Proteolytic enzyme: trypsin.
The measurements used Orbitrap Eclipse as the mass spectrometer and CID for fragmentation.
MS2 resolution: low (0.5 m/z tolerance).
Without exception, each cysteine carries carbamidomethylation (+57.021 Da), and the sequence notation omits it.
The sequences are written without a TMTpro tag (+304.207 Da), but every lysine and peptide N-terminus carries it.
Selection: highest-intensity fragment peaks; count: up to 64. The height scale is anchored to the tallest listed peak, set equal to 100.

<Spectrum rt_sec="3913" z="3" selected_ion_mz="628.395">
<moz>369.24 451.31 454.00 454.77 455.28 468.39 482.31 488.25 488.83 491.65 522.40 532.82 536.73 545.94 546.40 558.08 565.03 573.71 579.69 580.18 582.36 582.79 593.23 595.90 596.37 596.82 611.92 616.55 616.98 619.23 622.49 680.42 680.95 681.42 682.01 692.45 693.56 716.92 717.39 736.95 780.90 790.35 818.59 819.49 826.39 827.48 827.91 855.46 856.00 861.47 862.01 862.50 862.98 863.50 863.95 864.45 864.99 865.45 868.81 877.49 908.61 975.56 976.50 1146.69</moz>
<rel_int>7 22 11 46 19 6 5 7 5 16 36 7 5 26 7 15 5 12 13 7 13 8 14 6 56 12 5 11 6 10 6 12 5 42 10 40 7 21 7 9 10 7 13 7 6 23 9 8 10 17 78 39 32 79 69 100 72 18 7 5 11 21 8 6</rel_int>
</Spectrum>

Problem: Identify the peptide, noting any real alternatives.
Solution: KGNPWGLAK [confident, 99%]

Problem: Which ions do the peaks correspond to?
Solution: 451.31 = y1; 522.40 = y2; 692.45 = y4; 975.56 = y6; 488.25 = y6++; 1146.69 = y8; 573.71 = y8++; 369.24 = b1++; 908.61 = b3; 454.77 = b3++; 596.37 = b5++; 681.42 = b7++; 716.92 = b8++; 861.47 = y5-NH3; 622.49 = p-H2O+++; 693.56 = y4 M+1; 976.50 = y6 M+1

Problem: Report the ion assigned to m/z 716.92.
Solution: You are looking at b8++ at m/z 716.92, which corresponds to the first 8 residues (KGNPWGLA), charge 2+.

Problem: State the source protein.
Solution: (Fe-S)-binding protein (J4032_01260, A0ABY3WF97), residues 441 to 449; it is shared, with other genes numbering 1.